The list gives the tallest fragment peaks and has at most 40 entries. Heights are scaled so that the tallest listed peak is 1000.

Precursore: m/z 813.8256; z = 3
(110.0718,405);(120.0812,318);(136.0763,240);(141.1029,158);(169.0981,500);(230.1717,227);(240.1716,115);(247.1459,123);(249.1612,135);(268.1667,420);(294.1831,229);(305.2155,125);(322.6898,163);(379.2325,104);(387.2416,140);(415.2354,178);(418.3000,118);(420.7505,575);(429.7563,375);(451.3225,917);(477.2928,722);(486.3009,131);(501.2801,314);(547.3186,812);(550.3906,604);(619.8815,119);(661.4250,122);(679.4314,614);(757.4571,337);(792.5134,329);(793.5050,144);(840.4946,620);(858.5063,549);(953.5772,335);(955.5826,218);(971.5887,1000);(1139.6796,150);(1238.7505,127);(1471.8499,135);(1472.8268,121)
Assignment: (tmtpro)-NQPLTLPAVFVYIEVK(tmtpro) (very high, 99%)
PTMs: a TMTpro tag on the N-terminus and a TMTpro tag on K16
Chemical formula: C104[13C]14H189N21[15N]4O29
Mass error: +4.7 ppm
Cleavages seen: 11 of 15
Precursor neutral mass: 2438.455 Da
Order not shown by the fragments: N1-Q2, P3-L4, P7-A8, F10-V11
Explained peaks: immonium F (120.0812), immonium Y (136.0763), internal PA-CO (141.1029), internal PA (169.0981), internal VF (247.1459), internal PAV (268.1667), cleaved tag (305.2155), internal PAVF (415.2354), y1 (451.3225), b2 (547.3186), y2 (550.3906), y3-H2O (661.4250), y3 (679.4314), b4 (757.4571), y4 (792.5134), b5-H2O (840.4946), b5 (858.5063), b6-H2O (953.5772), y5 (955.5826), b6 (971.5887), b8 (1139.6796), b9 (1238.7505)

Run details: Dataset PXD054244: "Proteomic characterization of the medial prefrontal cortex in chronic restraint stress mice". Sample from Mus musculus. The proteins had been digested by trypsin. These spectra were measured on Orbitrap Fusion Lumos.